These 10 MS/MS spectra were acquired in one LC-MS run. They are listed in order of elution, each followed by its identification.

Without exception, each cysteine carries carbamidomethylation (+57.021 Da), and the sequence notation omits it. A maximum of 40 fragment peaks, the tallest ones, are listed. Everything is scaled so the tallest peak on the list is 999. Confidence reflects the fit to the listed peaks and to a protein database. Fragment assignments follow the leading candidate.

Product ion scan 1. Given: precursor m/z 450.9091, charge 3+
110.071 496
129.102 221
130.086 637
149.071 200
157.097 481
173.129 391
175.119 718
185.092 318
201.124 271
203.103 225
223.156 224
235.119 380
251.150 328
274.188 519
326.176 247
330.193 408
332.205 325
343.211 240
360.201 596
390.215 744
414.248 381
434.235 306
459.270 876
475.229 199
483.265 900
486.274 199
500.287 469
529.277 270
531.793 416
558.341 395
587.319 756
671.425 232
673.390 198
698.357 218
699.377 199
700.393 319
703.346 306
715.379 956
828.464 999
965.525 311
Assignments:
ion	m/z
Imm-H	110.071
y1	175.119
b3-NH3	326.176
y3	343.211
y4	414.248
y5	529.277
y7	699.377
Hits:
1. QTLAHTGIDAPAR: fairly confident
Modifications: none
Protein match: Uncharacterized protein Rv1276c (Rv1276c, P9WGF9)
Neutral mass: 1349.705 Da
Further peaks fit a co-eluting peptide: TTSPHLQSPVER, charge 3, m/z 451.24; its peaks: b2 203.103, y4 500.287, y5 587.319, y6 715.379, y7 828.464, y8 965.525

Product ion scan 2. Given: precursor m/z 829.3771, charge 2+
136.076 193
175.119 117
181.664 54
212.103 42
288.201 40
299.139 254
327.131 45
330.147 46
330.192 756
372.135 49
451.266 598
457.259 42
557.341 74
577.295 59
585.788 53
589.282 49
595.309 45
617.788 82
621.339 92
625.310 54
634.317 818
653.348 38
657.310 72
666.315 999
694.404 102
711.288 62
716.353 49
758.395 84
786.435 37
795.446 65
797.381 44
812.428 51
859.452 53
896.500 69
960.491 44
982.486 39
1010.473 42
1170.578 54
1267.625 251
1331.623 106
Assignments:
ion	m/z
Imm-Y	136.076
y1	175.119
int(PGG)	212.103
a2	299.139
b2	327.131
int(PGGC)	372.135
y5-CH4SO	557.341
y11-CH4SO^2	585.788
y10^2	589.282
y11^2	617.788
y5	621.339
y12-CH4SO^2	634.317
y12-H2O^2	657.310
y12^2	666.315
y6-CH4SO	694.404
y6	758.395
y7-CH4SO	795.446
precursor-CH4SO^2	797.381
y7	859.452
y8-CH4SO	896.500
y8	960.491
y11-CH4SO	1170.578
y12-CH4SO	1267.625
y12	1331.623
Hits:
1. YYPGGCTTHSIVM(+15.99)R: confident
Modifications: oxidation on M13
Protein match: Fructose-1,6-bisphosphatase class 2 (glpX, P9WN21)
Neutral mass: 1656.740 Da

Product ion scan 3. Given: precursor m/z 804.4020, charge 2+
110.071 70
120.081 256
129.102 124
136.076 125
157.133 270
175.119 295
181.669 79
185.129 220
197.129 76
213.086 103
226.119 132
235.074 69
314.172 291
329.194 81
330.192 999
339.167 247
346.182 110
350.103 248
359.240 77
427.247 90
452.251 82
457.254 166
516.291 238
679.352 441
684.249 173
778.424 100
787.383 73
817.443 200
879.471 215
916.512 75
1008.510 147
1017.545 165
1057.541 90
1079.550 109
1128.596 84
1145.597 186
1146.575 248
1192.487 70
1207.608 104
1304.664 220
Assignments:
ion	m/z
y1	175.119
b2	235.074
b3	350.103
y3	359.240
y7	817.443
y8	916.512
y9	1017.545
y10-NH3	1128.596
y10	1145.597
Hits:
1. SM(+15.99)DLQTVTLEDALR: confident
Modifications: oxidation on M2
Protein match: DNA topoisomerase 1 (topA, P9WG49)
Neutral mass: 1606.789 Da
Further peaks fit a co-eluting peptide: AIEIPDGSPDDPGAAETVYGLGNR, charge 3, m/z 805.39; its peaks: b2 185.129, b3 314.172, y3 346.182, y5 516.291, y6 679.352, y7 778.424, y8 879.471, y9 1008.510, y10 1079.550, y12 1207.608, y13 1304.664

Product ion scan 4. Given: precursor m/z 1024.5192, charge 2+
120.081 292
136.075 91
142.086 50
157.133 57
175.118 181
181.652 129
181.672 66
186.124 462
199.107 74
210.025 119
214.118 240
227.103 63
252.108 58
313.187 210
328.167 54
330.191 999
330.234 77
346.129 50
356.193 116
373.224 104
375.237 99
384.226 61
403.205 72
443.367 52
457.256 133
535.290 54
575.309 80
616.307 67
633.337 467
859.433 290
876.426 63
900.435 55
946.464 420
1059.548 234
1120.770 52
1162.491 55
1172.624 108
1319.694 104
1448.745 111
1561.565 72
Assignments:
ion	m/z
Imm-F	120.081
Imm-Y	136.075
y1	175.118
a2	186.124
int(PT)	199.107
b2	214.118
int(PE)	227.103
b3	313.187
y3-NH3	356.193
y3	373.224
b4	384.226
y5-NH3	616.307
y5	633.337
y7	859.433
y8	946.464
y9	1059.548
y10	1172.624
y11	1319.694
y12	1448.745
Hits:
1. NVVATDEFLLSPEPYPTR: confident
Modifications: none
Protein match: [Acyl-carrier-protein] phosphodiesterase PptH (pptH, I6YEE1)
Neutral mass: 2047.024 Da

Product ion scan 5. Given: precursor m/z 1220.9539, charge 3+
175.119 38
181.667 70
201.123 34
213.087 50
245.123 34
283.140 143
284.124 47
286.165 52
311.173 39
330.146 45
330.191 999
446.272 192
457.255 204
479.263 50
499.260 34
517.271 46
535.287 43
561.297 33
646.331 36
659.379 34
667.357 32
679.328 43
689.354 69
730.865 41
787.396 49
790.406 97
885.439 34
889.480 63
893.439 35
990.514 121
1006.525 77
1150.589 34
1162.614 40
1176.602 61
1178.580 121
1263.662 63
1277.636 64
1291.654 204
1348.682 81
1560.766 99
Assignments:
ion	m/z
y1	175.119
y2-NH3	245.123
int(PAN)	283.140
int(GEP)	284.124
y4	446.272
y5	561.297
b12^2	646.331
b6	667.357
y7	689.354
b15^2	787.396
y8	790.406
y9	889.480
y10	990.514
b9	1006.525
b11	1162.614
y11	1176.602
a12	1263.662
y12	1277.636
b12	1291.654
y13	1348.682
y15	1560.766
Hits:
1. LPDQGRPLEVGEPANLTVVDPDATWTVTGADLASR: fairly confident
Modifications: none
Protein match: Dihydroorotase (pyrC, P9WHL3)
Neutral mass: 3659.840 Da

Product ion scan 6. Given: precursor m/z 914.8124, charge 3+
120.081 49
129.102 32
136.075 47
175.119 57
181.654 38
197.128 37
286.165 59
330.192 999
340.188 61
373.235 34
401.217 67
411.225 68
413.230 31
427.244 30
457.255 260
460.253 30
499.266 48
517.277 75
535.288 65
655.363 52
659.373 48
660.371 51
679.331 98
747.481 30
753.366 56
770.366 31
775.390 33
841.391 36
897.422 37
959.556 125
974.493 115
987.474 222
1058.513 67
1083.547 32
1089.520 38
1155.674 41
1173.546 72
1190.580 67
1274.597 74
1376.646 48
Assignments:
ion	m/z
Imm-F	120.081
y1	175.119
int(PVVD)	411.225
y4	460.253
y6	660.371
y7	775.390
b9	959.556
y9	987.474
y10	1058.513
b21-H2O^2	1083.547
b11	1155.674
y11	1173.546
y12	1274.597
Hits:
1. KLGITIDFAPVVDVTDAPDDTVIGDR: fairly confident
Modifications: none
Protein match: Beta-hexosaminidase LpqI (lpqI, L7N6B0)
Neutral mass: 2741.415 Da

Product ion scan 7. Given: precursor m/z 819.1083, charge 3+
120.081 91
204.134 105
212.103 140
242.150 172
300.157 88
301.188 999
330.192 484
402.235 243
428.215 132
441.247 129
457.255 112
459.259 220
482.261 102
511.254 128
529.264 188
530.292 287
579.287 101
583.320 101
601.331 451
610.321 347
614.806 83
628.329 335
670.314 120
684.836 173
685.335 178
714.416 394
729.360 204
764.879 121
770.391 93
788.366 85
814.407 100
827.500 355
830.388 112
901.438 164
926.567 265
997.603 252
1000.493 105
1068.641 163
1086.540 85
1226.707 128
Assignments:
ion	m/z
y2	204.134
int(IQ)	242.150
b3	300.157
y3	301.188
y4	402.235
b4	428.215
y5-H2O	441.247
y5	459.259
b5-H2O	511.254
b5	529.264
y6	530.292
y7-H2O	583.320
y7	601.331
b6-H2O	610.321
b6	628.329
y8	714.416
b7	788.366
y9	827.500
b8	901.438
y10	926.567
y11	997.603
y12	1068.641
b10	1086.540
y14	1226.707
Hits:
1. ADIQTVCLGQAASAAAVLLAAGTPGK via the M+1 peak: fairly confident
Modifications: only the fixed ones
Neutral mass: 2454.303 Da (M+1 peak)

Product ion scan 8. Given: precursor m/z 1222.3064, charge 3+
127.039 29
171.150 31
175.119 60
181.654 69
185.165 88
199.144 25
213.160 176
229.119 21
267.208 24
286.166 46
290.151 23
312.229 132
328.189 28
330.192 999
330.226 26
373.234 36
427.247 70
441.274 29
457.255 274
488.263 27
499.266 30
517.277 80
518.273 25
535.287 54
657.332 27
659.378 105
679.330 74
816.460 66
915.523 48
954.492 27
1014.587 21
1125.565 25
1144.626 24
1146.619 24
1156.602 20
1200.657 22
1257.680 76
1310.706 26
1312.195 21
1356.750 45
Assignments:
ion	m/z
y1	175.119
a2	185.165
b2	213.160
y5-H2O^2	286.166
y2	290.151
b3	312.229
int(VVE)	328.189
int(LVVE)	441.274
y8	816.460
y9	915.523
y10	1014.587
y12	1200.657
y13	1257.680
y27^2	1310.706
y14	1356.750
Hits:
1. VLVVEDTSTTGNSALTAVHAVQDVGGEVVGVATVVDR: fairly confident
Modifications: none
Protein match: Orotate phosphoribosyltransferase (pyrE, P9WHK9)
Neutral mass: 3663.897 Da

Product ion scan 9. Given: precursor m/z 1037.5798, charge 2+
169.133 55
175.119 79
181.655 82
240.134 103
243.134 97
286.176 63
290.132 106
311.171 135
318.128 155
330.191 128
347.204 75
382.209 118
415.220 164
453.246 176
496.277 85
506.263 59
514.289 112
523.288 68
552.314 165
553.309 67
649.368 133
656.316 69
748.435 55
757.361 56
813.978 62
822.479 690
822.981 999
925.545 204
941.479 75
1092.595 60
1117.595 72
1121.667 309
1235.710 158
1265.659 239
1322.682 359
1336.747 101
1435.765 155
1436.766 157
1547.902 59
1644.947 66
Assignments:
ion	m/z
y1	175.119
a2	290.132
int(NPV)	311.171
b2	318.128
int(PPLTN)	523.288
y15^2	822.479
y15^2 isotope	822.981
y8	925.545
y10	1121.667
y11	1235.710
y12	1336.747
Hits:
1. MWLPPLTNPVPLNELIAR: fairly confident
Modifications: none
Protein match: ESX-1 secretion system protein EccCb1 (eccCb1, P9WNB1)
Neutral mass: 2073.145 Da
Further peaks fit a co-eluting peptide: TALEVLGGWPVPAAAAAVIGPAGVLATHGDTAR, charge 3, m/z 1037.24; its peaks: b3 286.176, y3 347.204, b4 415.220, b5 514.289, y7 757.361, y9 941.479, y13 1265.659, y14 1322.682, y15 1435.765

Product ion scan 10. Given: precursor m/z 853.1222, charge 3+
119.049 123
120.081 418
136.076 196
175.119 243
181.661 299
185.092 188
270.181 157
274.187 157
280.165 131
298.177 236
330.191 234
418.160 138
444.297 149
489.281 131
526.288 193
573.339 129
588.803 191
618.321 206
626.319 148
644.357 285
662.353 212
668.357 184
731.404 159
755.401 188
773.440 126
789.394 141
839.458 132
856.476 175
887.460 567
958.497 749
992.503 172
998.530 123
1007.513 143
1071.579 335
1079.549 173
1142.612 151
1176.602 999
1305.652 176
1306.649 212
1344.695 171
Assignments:
ion	m/z
Imm-F	120.081
y1	175.119
int(PSI-H2O)	280.165
int(PSI)	298.177
b4	418.160
y4	489.281
int(PSIVE)	526.288
y10^2	588.803
y5	618.321
b6-H2O	626.319
y6	731.404
b8-NH3	839.458
b8	856.476
y8	992.503
y9	1079.549
y10	1176.602
y11	1305.652
y11 isotope	1306.649
Hits:
1. TSNDLLLVPSIVEPSNFLENISR: fairly confident
Modifications: none
Protein match: Uncharacterized protein (Rv2336, P95232)
Neutral mass: 2556.345 Da
Further peaks fit a co-eluting peptide: TSVQFVGPLSVVDSALADQAEAVVR, charge 3, m/z 853.46; its peaks: y2 274.187, y5 573.339, b6 662.353, y8 887.460, y9 958.497, y10 1071.579, y11 1142.612

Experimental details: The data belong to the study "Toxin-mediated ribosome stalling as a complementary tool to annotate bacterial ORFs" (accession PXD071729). The material is from Mycobacterium tuberculosis H37Rv. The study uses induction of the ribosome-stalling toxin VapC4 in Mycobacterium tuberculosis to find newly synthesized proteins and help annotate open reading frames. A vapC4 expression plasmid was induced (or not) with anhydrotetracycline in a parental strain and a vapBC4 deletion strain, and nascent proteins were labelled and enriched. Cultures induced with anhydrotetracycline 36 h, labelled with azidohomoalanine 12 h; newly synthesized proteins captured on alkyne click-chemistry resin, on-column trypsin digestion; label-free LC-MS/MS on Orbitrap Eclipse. Cleaved with trypsin. Tandem mass spectra were obtained on Orbitrap Eclipse.